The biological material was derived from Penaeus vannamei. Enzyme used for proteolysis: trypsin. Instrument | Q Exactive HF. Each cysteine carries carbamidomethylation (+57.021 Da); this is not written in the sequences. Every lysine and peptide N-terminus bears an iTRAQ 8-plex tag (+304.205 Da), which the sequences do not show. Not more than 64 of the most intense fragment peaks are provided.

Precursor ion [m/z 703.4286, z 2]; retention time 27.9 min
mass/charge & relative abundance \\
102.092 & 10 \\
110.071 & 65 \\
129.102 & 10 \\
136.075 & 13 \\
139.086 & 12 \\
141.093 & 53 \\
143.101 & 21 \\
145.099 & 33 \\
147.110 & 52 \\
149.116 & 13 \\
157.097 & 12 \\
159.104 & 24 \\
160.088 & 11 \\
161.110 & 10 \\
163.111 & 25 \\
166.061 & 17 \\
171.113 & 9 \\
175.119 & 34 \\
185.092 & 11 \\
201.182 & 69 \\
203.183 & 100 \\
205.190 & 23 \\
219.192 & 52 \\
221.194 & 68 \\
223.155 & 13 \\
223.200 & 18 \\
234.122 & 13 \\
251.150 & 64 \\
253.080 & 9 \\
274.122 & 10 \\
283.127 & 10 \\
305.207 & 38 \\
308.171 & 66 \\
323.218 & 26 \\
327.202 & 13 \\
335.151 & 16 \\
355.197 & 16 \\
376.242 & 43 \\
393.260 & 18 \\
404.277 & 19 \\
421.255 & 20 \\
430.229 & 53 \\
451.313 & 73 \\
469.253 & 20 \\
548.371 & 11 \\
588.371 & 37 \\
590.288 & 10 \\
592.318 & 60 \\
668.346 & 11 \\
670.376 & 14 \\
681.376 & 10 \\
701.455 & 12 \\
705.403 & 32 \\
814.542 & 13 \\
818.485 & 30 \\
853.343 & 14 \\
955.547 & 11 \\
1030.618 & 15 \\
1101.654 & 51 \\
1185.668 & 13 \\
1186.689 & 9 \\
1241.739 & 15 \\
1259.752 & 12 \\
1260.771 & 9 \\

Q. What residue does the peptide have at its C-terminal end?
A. K = lysine.

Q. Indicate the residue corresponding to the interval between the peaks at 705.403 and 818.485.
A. Observed 113.082, residue mass 113.084, matched to leucine or isoleucine (L/I).

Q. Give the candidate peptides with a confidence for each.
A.
#1 ATDIIHK 90%

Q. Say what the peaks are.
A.
- 451.313: y1
- 110.071: immonium H
- 592.318: b3
- 376.242: b1
- 588.371: y2
- 705.403: b4
- 818.485: b5
- 1030.618: y6
- 814.542: y4
- 701.455: y3
- 955.547: b6

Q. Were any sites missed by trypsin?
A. None.

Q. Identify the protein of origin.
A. Putative serine proteinase inhibitor (C7M84_019181, A0A3R7SIW3), residues 352 to 358.

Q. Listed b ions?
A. b1, b3, b4, b5 and b6.